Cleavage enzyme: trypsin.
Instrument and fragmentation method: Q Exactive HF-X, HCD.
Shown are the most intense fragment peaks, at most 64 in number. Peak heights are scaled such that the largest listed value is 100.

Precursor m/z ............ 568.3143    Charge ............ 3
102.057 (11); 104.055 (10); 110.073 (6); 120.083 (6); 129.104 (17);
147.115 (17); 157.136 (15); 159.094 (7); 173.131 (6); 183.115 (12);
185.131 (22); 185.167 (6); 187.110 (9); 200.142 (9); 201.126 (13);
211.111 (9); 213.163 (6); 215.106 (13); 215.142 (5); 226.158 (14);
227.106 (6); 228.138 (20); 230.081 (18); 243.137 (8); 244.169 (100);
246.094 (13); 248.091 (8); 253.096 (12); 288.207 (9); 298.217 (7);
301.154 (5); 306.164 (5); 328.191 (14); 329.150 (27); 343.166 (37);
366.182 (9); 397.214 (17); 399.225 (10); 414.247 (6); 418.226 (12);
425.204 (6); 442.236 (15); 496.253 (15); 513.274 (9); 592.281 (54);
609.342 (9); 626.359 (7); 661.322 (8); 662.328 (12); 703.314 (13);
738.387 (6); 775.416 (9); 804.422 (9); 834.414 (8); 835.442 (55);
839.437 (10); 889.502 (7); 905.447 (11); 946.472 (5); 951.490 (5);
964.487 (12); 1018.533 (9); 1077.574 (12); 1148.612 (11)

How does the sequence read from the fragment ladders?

The precursor ion (m/z 568.3143, charge 3+) has a neutral mass of 1701.921 Da.

y series, read from the C-terminus, starting from water plus a proton (19.018):
y1 147.115: +128.097 = K
y2 244.169: +97.054 = P
y4 496.253: +252.084 = a gap that fits D + H (order open)
y5 609.342: +113.089 = L/I
y6 738.387: +129.045 = E
y7 835.442: +97.055 = P
y8 964.487: +129.045 = E
y9 1077.574: +113.087 = L/I
y10 1148.612: +71.038 = A
MH+ exceeds the last y ion by 554.32, corresponding to a gap, not read here

Starting from a proton (1.007), the b series reads from the N-terminus:
b2 228.138: +227.131 = a gap that fits A + R, or L/I + N, or Q + V (order open)
b3 343.166: +115.028 = D
b4 442.236: +99.070 = V
b6 626.359: +184.123 = a gap that fits A + L/I (order open)

Between the cleavages of b 442.236 and y 1148.612, by the precursor mass: 113.09 = L/I

That gives <gap 227.131>DVLALEPEL<gap 252.084>PK; these steps do not settle the rest. Any L could be I.

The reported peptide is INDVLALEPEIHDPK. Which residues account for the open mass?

227.131: IN, 227.127 by calculation
252.084: HD, 252.086 by calculation
The peptide's calculated mass is 1701.894 Da.

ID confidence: 99%
Peak assignments: 102.057 is imm E, 110.073 is imm H, 129.104 is y1-H2O, 147.115 is y1, 157.136 is internal-LA-CO, 185.131 is internal-LA, 185.167 is internal-VL-CO, 187.110 is internal-DV-CO, 200.142 is a2, 211.111 is b2-NH3, 213.163 is internal-VL, 215.106 is internal-DV, 215.142 is internal-LE-CO, 226.158 is y2-H2O, 227.106 is internal-EP, 228.138 is b2, 230.081 is internal-ND, 243.137 is internal-LE, 244.169 is y2, 253.096 is internal-HD, 298.217 is internal-LAL, 328.191 is internal-DVL, 329.150 is internal-NDV, 343.166 is b3, 366.182 is internal-IHD, 418.226 is y7^2+, 425.204 is b4-NH3, 442.236 is b4, 496.253 is y4, 592.281 is internal-PEIHD, 609.342 is y5, 626.359 is b6, 738.387 is y6, 835.442 is y7, 946.472 is y8-H2O, 964.487 is y8, 1077.574 is y9, 1148.612 is y10